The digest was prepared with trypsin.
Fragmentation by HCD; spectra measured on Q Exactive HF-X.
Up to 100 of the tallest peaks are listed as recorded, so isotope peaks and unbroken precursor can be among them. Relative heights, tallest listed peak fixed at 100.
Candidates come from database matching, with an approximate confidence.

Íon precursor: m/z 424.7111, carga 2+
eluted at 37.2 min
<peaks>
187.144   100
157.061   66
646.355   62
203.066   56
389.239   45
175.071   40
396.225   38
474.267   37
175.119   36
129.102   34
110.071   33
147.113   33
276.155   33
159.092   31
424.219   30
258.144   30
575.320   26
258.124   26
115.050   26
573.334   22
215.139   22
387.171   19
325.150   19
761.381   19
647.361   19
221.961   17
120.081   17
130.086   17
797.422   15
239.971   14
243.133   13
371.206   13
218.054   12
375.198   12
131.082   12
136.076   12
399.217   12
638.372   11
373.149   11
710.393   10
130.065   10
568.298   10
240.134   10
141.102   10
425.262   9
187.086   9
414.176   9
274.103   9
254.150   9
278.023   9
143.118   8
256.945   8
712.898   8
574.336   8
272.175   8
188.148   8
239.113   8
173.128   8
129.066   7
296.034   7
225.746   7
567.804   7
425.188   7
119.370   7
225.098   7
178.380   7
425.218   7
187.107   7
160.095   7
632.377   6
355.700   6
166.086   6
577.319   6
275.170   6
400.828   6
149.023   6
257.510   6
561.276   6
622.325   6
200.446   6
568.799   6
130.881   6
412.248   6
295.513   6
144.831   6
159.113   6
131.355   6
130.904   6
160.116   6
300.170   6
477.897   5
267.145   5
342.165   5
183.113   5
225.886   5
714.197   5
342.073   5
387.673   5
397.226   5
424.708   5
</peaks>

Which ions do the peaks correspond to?
147.113 is y1 +K | 276.155 is y2 +E | 389.239 is y3 +L | 575.320 is y4 +W | 646.355 is y5 +A | 761.381 is y6 +D | 203.066 is b2 +SD | 274.103 is b3 +A | 129.102 is y1-H2O | 130.086 is y1-NH3 | 258.144 is y2-H2O | 175.071 is a2 | 424.708 is parent++ | 371.206 is int. AWL | 373.149 is int. DAW | 159.092 is imm(W) | 160.095 is imm(W) isotope | 647.361 is y5 isotope

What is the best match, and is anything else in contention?
SDAWLEK
Conf.: very strong

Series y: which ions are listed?
y1, y2, y3, y4, y5 and y6.